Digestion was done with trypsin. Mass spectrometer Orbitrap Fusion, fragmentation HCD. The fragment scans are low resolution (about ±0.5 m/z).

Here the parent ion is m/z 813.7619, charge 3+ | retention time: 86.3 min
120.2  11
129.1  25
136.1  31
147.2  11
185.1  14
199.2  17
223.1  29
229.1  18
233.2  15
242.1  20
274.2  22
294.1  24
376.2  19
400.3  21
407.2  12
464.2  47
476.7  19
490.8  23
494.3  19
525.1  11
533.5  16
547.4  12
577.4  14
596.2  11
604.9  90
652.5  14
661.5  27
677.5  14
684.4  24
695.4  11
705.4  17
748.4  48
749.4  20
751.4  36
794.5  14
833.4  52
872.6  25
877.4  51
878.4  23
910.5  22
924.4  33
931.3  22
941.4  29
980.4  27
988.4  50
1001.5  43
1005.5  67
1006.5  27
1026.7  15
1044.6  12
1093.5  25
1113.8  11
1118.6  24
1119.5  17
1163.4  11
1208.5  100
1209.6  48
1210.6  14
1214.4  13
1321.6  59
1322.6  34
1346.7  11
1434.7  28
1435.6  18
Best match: YTNRGLQFLDLIQEGNIGLM(ox)K (confident, 99%)
Precursor mass error: +0.4 ppm | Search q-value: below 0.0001 | Precursor neutral mass: 2438.264 Da | Residues the ladder does not order: Y1-G5, G15-N16
Ions assigned: 1208.5 [b10]; 604.9 [b10^2+]; 1005.5 [y9]; 1321.6 [b11]; 833.4 [b7]; 877.4 [y8]; 988.4 [b17^2+]; 1209.6 [b10 isotope]; 748.4 [y7]; 464.2 [y4]; 1322.6 [b11 isotope]; 924.4 [y16^2+]; 136.1 [immonium Y]; 1434.7 [b12]; 1006.5 [y9 isotope]; 980.4 [b8]; 661.5 [b11^2+]; 129.1 [y1-18]; 1093.5 [b9]; 294.1 [y2]; 1118.6 [y10]; 878.4 [y8 isotope]; 490.8 [b8^2+]; 749.4 [y7 isotope]; 1435.6 [b12 isotope]; 1119.5 [y10 isotope]; 705.4 [b6]; 652.5 [b11-18^2+]; 577.4 [y5]; 547.4 [b9^2+]; 407.2 [y3]; 596.2 [b10-17^2+ or b10-18^2+]; 147.2 [y1]; 1346.7 [y12]